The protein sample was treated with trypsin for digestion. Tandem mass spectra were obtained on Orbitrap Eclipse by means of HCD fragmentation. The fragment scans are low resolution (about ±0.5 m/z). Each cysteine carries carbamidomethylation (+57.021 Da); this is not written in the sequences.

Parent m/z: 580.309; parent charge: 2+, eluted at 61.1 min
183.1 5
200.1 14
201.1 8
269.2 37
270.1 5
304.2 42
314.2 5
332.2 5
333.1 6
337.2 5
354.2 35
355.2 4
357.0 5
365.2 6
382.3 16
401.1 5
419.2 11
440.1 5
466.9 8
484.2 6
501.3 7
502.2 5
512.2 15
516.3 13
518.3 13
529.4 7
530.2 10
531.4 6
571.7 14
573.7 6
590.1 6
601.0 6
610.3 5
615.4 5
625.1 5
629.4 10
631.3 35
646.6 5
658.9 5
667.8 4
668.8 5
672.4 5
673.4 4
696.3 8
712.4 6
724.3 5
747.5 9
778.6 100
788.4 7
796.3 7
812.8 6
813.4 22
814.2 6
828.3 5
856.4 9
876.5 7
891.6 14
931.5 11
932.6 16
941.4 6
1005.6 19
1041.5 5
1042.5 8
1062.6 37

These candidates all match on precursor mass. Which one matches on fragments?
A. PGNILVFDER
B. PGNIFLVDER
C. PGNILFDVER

B: PGNIFLVDER. b and y ions that find a matching peak: 11 for A, 13 for B and 11 for C.

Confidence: firm, 99%
Peak annotations: 778.6 = y6 | 304.2 = y2 | 269.2 = b3 | 1062.6 = y9 | 631.3 = y5 | 354.2 = a4 | 1005.6 = y8 | 382.3 = b4 | 512.2 = b5-17 | 891.6 = y7 | 518.3 = y4 | 419.2 = y3 | 856.4 = b8 | 529.4 = b5 | 365.2 = b4-17 | 724.3 = b7-17